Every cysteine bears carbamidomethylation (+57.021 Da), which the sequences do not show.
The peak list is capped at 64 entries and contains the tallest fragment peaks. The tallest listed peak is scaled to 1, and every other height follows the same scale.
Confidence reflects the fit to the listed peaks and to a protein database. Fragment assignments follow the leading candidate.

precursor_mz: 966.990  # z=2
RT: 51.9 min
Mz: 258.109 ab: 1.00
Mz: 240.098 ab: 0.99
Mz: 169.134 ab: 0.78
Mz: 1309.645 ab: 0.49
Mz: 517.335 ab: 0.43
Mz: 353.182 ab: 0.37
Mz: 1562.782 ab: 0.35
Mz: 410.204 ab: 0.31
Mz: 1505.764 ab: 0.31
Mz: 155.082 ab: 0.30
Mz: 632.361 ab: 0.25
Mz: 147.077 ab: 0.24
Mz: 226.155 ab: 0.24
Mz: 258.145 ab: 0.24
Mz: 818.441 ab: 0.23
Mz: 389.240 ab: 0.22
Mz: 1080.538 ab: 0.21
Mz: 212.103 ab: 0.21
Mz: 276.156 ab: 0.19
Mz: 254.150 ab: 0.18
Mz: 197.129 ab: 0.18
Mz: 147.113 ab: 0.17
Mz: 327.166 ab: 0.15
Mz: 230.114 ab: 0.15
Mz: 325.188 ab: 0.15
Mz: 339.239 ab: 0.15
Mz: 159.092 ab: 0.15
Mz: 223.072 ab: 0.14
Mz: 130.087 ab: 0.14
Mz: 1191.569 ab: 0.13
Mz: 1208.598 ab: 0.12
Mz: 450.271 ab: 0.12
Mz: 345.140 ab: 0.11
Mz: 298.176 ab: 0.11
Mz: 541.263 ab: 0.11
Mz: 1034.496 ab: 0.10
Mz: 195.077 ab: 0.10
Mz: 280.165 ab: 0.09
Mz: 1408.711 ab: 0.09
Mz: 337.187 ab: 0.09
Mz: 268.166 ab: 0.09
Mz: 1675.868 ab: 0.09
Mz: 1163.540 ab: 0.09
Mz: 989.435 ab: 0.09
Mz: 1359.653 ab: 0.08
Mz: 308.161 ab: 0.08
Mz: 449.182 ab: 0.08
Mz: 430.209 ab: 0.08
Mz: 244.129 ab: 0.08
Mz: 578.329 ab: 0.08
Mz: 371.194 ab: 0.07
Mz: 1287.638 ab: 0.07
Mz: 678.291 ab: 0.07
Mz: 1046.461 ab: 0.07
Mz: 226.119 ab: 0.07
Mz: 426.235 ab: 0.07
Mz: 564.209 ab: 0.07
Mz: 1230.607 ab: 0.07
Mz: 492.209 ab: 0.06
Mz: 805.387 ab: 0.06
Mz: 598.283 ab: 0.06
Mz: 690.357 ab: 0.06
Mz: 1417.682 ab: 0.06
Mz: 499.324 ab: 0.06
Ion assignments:
y1+ +K: 147.113
y2+ +E: 276.156
y3+ +L: 389.240
y4+ +K: 517.335
y5+ +D: 632.361
y6+ +W: 818.441
y8+ +DF: 1080.538
y9+ +Q: 1208.598
y10+ +T: 1309.645
y11+ +V: 1408.711
y12+ +P: 1505.764
y13+ +G: 1562.782
y14+ +L: 1675.868
b2+ +EQ: 258.109
b3+ +L: 371.194
y1-NH3+: 130.087
y2-H2O+: 258.145
y4-H2O+: 499.324
y9-NH3+: 1191.569
b2-H2O+: 240.098
b3-H2O+: 353.182
b4-H2O+: 410.204
a2+: 230.114
int(GP): 155.082
int(PV-CO): 169.134
int(PV): 197.129
int(DK): 244.129
int(GPV): 254.150
int(LGP): 268.166
int(PVT-H2O): 280.165
int(PVT): 298.176
int(TQD): 345.140
int(PVTQ): 426.235
int(WDK): 430.209
int(DFW): 449.182
int(TQDF): 492.209
int(PVTQD): 541.263
int(DFWD): 564.209
immonium W: 159.092
ID: EQLGPVTQDFWDKLEK
Est. probability: 0.99
Other contenders: none close
Modifications: none
Formula: C88H133N21O28
Intensity explained: 77%
Cleavages seen: 13 of 15
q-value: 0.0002
Taxon: Equus caballus
Measured neutral mass: 1931.965 Da
Stretches of unproven order: E1-Q2, D9-F10

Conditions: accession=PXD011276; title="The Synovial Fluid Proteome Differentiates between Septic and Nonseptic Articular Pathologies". The biological material was derived from Equus caballus. Sample details: material: synovial fluid; health: osteochondrosis; extract: ProteoMiner low-abundance protein enrichment, on-bead tryptic digest. Enzyme: trypsin. The instrument in this experiment was Q Exactive.